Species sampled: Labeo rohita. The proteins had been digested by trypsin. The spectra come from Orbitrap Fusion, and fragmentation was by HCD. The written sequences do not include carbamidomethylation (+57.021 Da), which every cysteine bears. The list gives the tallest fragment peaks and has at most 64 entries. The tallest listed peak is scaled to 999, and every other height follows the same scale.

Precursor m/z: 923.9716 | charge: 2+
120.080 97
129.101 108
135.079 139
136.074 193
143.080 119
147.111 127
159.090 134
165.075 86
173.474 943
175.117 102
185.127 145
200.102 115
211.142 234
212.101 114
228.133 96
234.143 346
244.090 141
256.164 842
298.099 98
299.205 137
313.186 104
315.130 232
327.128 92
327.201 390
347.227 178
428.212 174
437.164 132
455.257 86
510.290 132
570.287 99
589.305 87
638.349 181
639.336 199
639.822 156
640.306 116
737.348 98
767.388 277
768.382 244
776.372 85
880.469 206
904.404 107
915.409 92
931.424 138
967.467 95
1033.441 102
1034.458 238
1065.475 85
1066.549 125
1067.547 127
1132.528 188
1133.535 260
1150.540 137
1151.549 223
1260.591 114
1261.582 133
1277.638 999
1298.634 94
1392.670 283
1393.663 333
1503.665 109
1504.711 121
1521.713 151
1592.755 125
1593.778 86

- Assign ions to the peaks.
  y1	147.111
y2	234.143
y3	347.227
y4	510.290
y5	638.349
y6	767.388
y7	880.469
y8	1066.549
y10	1277.638
y11	1392.670
b2	143.080
b3	256.164
b4	327.201
b5	455.257
b6	570.287
b9	967.467
y1-H2O	129.101
a4	299.205
internal-AL	185.127
internal-AQ	200.102
internal-PN	212.101
internal-QD	244.090
internal-LAQ	313.186
internal-AQD	315.130
internal-DPN	327.128
internal-LAQD	428.212
internal-PNWIE	640.306
imm Y	136.074
imm W	159.090
y8 13C	1067.547
y11 13C	1393.663

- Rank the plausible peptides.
  AALAQDPNWIEQYISK - 0.99

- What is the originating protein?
  Nap-like protein (ROHU_018877, A0A498N4U5), residues 93 to 108.

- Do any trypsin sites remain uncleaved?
  The peptide contains none.

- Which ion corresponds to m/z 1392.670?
  m/z 1392.670: y11, the last 11 residues (DPNWIEQYISK), charge 1+.